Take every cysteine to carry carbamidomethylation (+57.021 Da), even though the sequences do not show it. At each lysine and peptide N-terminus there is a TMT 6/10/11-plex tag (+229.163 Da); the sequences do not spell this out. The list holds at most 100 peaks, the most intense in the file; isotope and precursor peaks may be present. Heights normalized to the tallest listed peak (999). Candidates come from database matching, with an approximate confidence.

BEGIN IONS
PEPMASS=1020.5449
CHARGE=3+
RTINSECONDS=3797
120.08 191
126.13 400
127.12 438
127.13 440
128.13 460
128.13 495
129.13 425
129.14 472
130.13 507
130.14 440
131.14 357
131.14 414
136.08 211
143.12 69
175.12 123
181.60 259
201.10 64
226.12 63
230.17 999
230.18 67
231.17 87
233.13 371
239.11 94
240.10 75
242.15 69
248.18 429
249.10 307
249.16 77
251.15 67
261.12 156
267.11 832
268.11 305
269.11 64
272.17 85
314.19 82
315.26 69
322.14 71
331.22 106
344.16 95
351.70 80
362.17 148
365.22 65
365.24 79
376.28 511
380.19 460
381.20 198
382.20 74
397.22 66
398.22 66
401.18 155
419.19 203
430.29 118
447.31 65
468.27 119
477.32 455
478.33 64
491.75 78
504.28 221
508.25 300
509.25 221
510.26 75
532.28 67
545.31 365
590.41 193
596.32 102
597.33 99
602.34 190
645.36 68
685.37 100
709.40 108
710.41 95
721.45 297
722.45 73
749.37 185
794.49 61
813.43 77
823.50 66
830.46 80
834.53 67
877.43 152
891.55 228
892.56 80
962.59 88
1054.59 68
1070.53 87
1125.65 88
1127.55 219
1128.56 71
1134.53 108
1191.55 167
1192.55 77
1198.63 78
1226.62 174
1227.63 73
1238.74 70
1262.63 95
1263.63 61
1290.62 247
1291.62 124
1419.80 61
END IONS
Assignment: TVDGM[+15.9949]QQEGVPYTGILYAGIMLTK, 99%
PTMs: oxidation on M5 | Chemical formula: C131[13C]8H225N29[15N]2O41S2 | Mass error: +0.1 ppm | Share of listed intensity explained: 63% | Bond coverage: 18 of 23 | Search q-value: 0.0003 | Protein match: Trifunctional purine biosynthetic protein adenosine-3 (Gart, A6JLG8) | Protein's organism: Rattus norvegicus | Neutral mass: 3058.613 Da
Peak annotations:
230.17 whole tag
376.28 y1
130.13 reporter
128.13 reporter
129.14 reporter
128.13 reporter
477.32 y2
127.13 reporter
130.14 reporter
127.12 reporter
129.13 reporter
131.14 reporter
126.13 reporter
545.31 b3
131.14 reporter
721.45 y4
1290.62 b10
891.55 y6
1127.55 b9-CH4SO
136.08 immonium Y
419.19 internal PYTG
590.41 y3
602.34 b4
749.37 b5
1226.62 b10-CH4SO
1191.55 b9
877.43 b6
362.17 internal PYT
1291.62 b10 isotope
430.29 b2
1134.53 b8
331.22 b1
685.37 b5-CH4SO
344.16 internal PYT-H2O
1262.63 a10
962.59 y7
1125.65 y8
231.17 whole tag isotope
1070.53 b8-CH4SO
892.56 y6 isotope
1192.55 b9 isotope
813.43 b6-CH4SO
1227.63 b10-CH4SO isotope
722.45 y4 isotope
322.14 internal YTG
1128.56 b9-CH4SO isotope
1238.74 y9
242.15 internal AGI
645.36 internal PYTGIL
532.28 internal PYTGI
834.53 y5
478.33 y2 isotope
1263.63 a10 isotope

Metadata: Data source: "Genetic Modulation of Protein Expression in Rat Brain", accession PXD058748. The sample material stems from Rattus norvegicus. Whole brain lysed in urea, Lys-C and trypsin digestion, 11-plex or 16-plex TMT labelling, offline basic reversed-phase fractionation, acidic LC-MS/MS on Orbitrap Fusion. Recorded for this sample: material: whole brain. Proteins were proteolysed with trypsin. Instrument and fragmentation method: Orbitrap Fusion, HCD.